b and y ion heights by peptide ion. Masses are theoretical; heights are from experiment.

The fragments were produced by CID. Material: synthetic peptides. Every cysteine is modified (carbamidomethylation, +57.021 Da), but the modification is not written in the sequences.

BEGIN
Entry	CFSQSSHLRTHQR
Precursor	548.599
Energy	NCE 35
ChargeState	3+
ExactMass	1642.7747
m/z        Int.       assignment
================================
668.845    100        y11²⁺
561.300    24         y9²⁺
625.329    20         y10²⁺
742.379    13         y12²⁺
517.784    10         y8²⁺
308.106    9          b2
440.236    6          y3
395.138    5          b3
474.206    5          b8²⁺
474.268    5          y7²⁺
405.738    5          y6²⁺
523.197    3          b4
735.339    2          b12²⁺
349.196    2          y5²⁺
541.284    1          y4
175.119    1          y1
303.178    1          y2
417.664    1          b7²⁺
947.404    1          b8
947.528    1          y7
834.320    1          b7
610.229    1          b5
602.780    1          b10²⁺
697.261    1          b6
810.469    1          y6
1034.560   1          y8
END

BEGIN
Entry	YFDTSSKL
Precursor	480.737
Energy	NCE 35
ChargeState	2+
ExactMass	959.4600
m/z        Int.       assignment
================================
650.336    100        y6
311.139    30         b2
535.309    14         y5
426.166    10         b3
829.373    10         b7
797.404    9          y7
434.261    8          y4
415.190    5          b7²⁺
527.214    4          b4
347.229    4          y3
701.278    2          b6
614.246    2          b5
260.197    2          y2
399.206    1          y7²⁺
325.671    1          y6²⁺
268.158    1          y5²⁺
END

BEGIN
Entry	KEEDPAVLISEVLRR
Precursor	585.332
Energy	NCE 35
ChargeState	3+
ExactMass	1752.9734
m/z        Int.       assignment
================================
813.446    100        y14²⁺
626.890    78         y11²⁺
748.925    48         y13²⁺
684.404    15         y12²⁺
502.214    8          b4
790.438    8          b14²⁺
543.373    7          y4
498.274    6          b9²⁺
493.311    5          y8²⁺
175.119    4          y1
441.732    4          b8²⁺
769.373    4          b7
385.190    4          b7²⁺
578.364    3          y10²⁺
712.388    3          b13²⁺
599.267    3          b5
436.769    3          y7²⁺
670.304    2          b6
672.415    2          y5
759.447    2          y6
272.190    2          y4²⁺
882.457    2          b8
606.311    2          b11²⁺
387.187    2          b3
995.541    2          b9
258.145    1          b2
444.304    1          y3
336.711    1          y5²⁺
380.227    1          y6²⁺
872.531    1          y7
985.615    1          y8
300.137    1          b5²⁺
1082.573   1          b10
1084.684   1          y9
166.114    1          y2²⁺
194.097    1          b3²⁺
1211.615   1          b11
1252.774   1          y11
1310.684   1          b12
1367.801   1          y12
END

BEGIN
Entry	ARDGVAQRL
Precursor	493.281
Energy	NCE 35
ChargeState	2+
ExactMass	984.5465
m/z        Int.       assignment
================================
643.389    100        y6
343.172    73         b3
758.416    70         y7
427.733    55         b8²⁺
698.358    33         b7
487.299    31         y4
570.299    28         b6
228.146    21         b2
499.262    15         b5
416.262    10         y3
586.367    8          y5
288.203    7          y2
322.198    5          y6²⁺
400.194    5          b4
457.762    4          y8²⁺
250.135    2          b5²⁺
349.683    2          b7²⁺
244.153    1          y4²⁺
854.459    1          b8
END

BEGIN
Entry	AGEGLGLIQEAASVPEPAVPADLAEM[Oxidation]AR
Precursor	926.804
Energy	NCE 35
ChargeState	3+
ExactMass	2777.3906
m/z        Int.       assignment
================================
741.867    100        y14²⁺
989.472    38         y9
1296.679   34         b14
628.819    15         y12²⁺
1482.726   12         y14
495.240    8          y9²⁺
1256.630   6          y12
791.401    6          y15²⁺
1522.775   5          b16
834.917    5          y16²⁺
1110.579   5          b12
1197.611   3          b13
870.435    3          y17²⁺
1088.541   2          y10
1039.542   2          b11
593.271    2          y5
968.505    2          b10
1789.933   2          b19
711.404    2          b8
839.462    2          b9
821.382    1          y7
905.954    1          y18²⁺
544.774    1          y10²⁺
706.355    1          y6
1091.046   1          y21²⁺
598.320    1          b7
522.234    1          y4
1261.152   1          y25²⁺
693.340    1          y13²⁺
580.292    1          y11²⁺
892.419    1          y8
1176.099   1          y23²⁺
1385.673   1          y13
428.214    1          b5
1159.578   1          y11
1690.865   1          b18
485.235    1          b6
1147.589   1          y22²⁺
393.191    1          y3
411.195    1          y7²⁺
1393.732   1          b15
446.713    1          y8²⁺
1668.826   1          y16
315.130    1          b4
353.681    1          y6²⁺
1581.794   1          y15
END

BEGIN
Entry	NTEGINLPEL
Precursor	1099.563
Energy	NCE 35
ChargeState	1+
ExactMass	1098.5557
m/z        Int.       assignment
================================
742.373    100        b7
358.197    12         y3
968.468    11         b9
629.289    9          b6
585.324    6          y5
471.281    5          y4
884.472    4          y8
515.246    3          b5
755.430    3          y7
698.408    2          y6
985.520    2          y9
839.426    2          b8
402.162    1          b4
345.140    1          b3
END

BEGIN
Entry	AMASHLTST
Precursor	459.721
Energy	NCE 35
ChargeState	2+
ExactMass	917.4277
m/z        Int.       assignment
================================
716.357    100        y7
712.345    98         b7
799.377    47         b8
207.098    35         y2
203.085    31         b2
400.192    19         b8²⁺
358.682    15         y7²⁺
645.320    13         y6
611.297    13         b6
424.203    11         y8²⁺
274.122    6          b3
498.213    5          b5
308.145    5          y3
421.229    4          y4
558.288    3          y5
356.676    3          b7²⁺
361.154    2          b4
847.398    2          y8
323.164    1          y6²⁺
306.152    1          b6²⁺
END

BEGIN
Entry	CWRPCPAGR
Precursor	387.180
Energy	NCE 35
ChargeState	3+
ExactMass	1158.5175
m/z        Int.       assignment
================================
400.230    100        y4
407.211    73         y7²⁺
329.160    60         y6²⁺
600.271    60         b4
300.639    50         b4²⁺
500.251    42         y8²⁺
200.619    30         y4²⁺
175.119    24         y1
503.218    20         b3
347.117    19         b2
252.113    16         b3²⁺
303.178    16         y3
232.140    13         y2
657.314    10         y6
760.302    6          b5
464.699    5          b7²⁺
493.210    4          b8²⁺
429.181    4          b6²⁺
560.261    4          y5
280.634    2          y5²⁺
152.092    1          y3²⁺
END

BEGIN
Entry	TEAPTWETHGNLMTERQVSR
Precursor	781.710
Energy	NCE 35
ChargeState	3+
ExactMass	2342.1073
m/z        Int.       assignment
================================
764.886    100        y13²⁺
829.407    78         y14²⁺
922.447    69         y15²⁺
645.833    53         y11²⁺
972.971    39         y16²⁺
1110.485   35         b10
714.362    21         y12²⁺
302.135    13         b3
617.322    11         y10²⁺
231.098    9          b2
686.314    8          b6
323.193    7          y5²⁺
669.310    6          b12²⁺
1053.464   6          b9
500.235    5          b5
612.768    5          b11²⁺
916.405    5          b8
645.379    5          y5
849.875    4          b15²⁺
399.187    4          b4
1041.489   4          b18²⁺
361.219    3          y3
560.301    3          y9²⁺
489.278    3          y4
1006.510   3          y8
1119.594   2          y9
438.238    2          y7²⁺
262.151    2          y2
815.357    2          b7
245.143    1          y4²⁺
875.469    1          y7
1290.658   1          y11
1337.612   1          b12
774.422    1          y6
1468.653   1          b13
1698.743   1          b15
END

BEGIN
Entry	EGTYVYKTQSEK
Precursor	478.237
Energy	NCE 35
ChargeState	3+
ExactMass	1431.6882
m/z        Int.       assignment
================================
442.230    100        y7²⁺
491.764    27         y8²⁺
360.698    9          y6²⁺
573.295    4          y9²⁺
592.294    3          y5
363.187    2          y3
623.819    1          y10²⁺
296.650    1          y5²⁺
471.732    1          b8²⁺
246.127    1          y4²⁺
652.330    1          y11²⁺
720.389    1          y6
147.113    1          y1
276.155    1          y2
550.251    1          b5
288.119    1          b3
579.277    1          b10²⁺
643.799    1          b11²⁺
187.071    1          b2
713.314    1          b6
182.097    1          y3²⁺
451.182    1          b4
841.409    1          b7
883.452    1          y7
982.520    1          y8
END

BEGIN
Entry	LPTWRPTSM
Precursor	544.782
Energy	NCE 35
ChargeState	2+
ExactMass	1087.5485
m/z        Int.       assignment
================================
488.239    100        y8²⁺
878.419    27         y7
777.371    16         y6
591.292    12         y5
435.191    10         y4
439.713    8          y7²⁺
470.256    8          b8²⁺
654.372    8          b5
975.472    6          y8
211.144    5          b2
237.090    3          y2
498.271    2          b4
426.740    2          b7²⁺
312.192    2          b3
852.473    2          b7
939.505    2          b8
389.189    1          y6²⁺
338.138    1          y3
751.425    1          b6
376.216    1          b6²⁺
296.150    1          y5²⁺
327.690    1          b5²⁺
END

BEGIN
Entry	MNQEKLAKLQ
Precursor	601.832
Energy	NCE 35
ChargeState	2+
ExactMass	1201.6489
m/z        Int.       assignment
================================
528.797    100        b9²⁺
815.408    37         b7
472.255    24         b8²⁺
943.503    23         b8
536.311    20         y9²⁺
503.192    19         b4
1056.587   17         b9
700.472    16         y6
572.377    15         y5
744.371    14         b6
388.255    14         y3
829.514    13         y7
374.149    12         b3
246.091    11         b2
260.160    10         y2
459.293    9          y4
479.290    7          y8²⁺
957.573    6          y8
631.287    4          b5
408.208    3          b7²⁺
1071.616   2          y9
415.261    1          y7²⁺
316.147    1          b5²⁺
END

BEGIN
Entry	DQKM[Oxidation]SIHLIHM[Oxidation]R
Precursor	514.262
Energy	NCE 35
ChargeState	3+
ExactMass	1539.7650
m/z        Int.       assignment
================================
649.347    100        y10²⁺
585.300    78         y9²⁺
572.297    67         y4
485.245    51         b8²⁺
411.724    50         y6²⁺
459.213    44         y3
428.703    39         b7²⁺
685.381    38         y5
244.093    27         b2
343.194    16         y5²⁺
610.316    15         b10²⁺
468.266    13         y7²⁺
719.339    12         b6
175.119    10         y1
541.787    9          b9²⁺
322.154    9          y2
822.440    9          y6
683.834    7          b11²⁺
372.188    5          b3
856.398    5          b7
303.631    4          b5²⁺
606.255    4          b5
230.110    3          y3²⁺
260.115    2          b4²⁺
713.376    2          y11²⁺
360.173    1          b6²⁺
286.652    1          y4²⁺
END